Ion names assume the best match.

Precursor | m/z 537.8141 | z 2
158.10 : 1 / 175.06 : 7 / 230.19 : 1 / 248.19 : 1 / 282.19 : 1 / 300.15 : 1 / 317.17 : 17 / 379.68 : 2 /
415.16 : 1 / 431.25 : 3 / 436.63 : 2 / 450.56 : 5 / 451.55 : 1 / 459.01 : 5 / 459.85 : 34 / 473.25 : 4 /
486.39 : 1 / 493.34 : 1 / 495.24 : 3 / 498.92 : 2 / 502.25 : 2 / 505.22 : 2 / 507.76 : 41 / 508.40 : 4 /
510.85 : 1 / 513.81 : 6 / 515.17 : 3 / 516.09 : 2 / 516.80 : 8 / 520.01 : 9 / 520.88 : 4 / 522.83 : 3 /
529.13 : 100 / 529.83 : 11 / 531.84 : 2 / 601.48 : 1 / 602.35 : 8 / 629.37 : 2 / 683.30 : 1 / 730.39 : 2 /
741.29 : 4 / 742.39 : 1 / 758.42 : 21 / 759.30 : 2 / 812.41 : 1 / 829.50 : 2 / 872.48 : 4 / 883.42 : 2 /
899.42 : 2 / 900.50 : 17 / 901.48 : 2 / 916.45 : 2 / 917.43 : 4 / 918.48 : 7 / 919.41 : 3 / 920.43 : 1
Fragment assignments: 175.06 y1 | 602.35 y6 | 473.25 b2 | 829.50 b6 | 900.50 b7 | 883.42 b7-NH3 | 730.39 a5 | 872.48 a7 | 317.17 y3 or b1 | 758.42 y7 or b5 | 529.13 precursor-H2O^2 | 901.48 b7 iso1
Top hit: [TMT6plex]-SRGVEAAR
Probability: 0.95
Modifications: a TMT 6/10/11-plex tag on the N-terminus
Elemental formula: C41[13C]4H80N15[15N]O14
Intensity explained: 49%
Cleavages seen: 3 of 7
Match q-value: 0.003
Neutral mass: 1073.614 Da

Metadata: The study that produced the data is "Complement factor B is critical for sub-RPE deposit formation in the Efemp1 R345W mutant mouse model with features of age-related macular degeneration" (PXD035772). The analysed material came from Mus musculus. For digestion, trypsin was used. Instrument and fragmentation method: Orbitrap Fusion Lumos, CID. Expect fragment mass errors of up to 0.5 m/z.